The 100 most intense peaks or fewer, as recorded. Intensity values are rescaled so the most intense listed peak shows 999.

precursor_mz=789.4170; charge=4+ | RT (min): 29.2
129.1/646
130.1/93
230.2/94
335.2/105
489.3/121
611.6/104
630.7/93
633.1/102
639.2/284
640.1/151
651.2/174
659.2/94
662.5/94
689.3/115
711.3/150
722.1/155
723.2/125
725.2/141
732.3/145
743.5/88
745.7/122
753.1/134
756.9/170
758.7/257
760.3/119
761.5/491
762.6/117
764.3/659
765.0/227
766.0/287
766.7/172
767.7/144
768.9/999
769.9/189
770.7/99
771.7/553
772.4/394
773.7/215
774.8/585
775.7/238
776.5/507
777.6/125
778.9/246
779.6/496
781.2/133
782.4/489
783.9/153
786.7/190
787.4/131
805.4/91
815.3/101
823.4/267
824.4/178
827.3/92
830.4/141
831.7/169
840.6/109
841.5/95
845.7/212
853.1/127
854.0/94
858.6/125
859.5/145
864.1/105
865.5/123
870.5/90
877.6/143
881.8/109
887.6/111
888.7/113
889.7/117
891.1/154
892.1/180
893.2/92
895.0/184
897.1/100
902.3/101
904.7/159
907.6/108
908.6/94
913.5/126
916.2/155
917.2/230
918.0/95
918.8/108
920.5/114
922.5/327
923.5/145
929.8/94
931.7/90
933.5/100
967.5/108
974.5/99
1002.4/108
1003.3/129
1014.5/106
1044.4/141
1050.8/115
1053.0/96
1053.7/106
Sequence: KAASLGSSQPSRPHVGEAATATKVTASSAATSK (98%)
Modifications: none; Monoisotopic mass: 3153.6378 Da; Mass error: +0.3 ppm; Matched intensity: 14%; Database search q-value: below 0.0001; Precursor neutral mass: 3153.639 Da; Stretches of unproven order: K1-Q9, P10-S11, R12-G16, A18-T22, T25-A26, S27-A30, T31-K33
Fragment matches: y3 (335.2); y7 (651.2); y9 (823.4); y10 (922.5); b9 (830.4); b11 (1014.5); b16^2 (781.2); b17^2 (845.7); b22^2 (1053.0); y1-H2O (129.1); y9+i (824.4); y10+i (923.5)

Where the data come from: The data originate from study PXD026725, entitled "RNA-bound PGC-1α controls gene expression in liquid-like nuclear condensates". The sample was sourced from Mus musculus. Digestion protease: trypsin. Fragment m/z values are accurate only to about 0.5.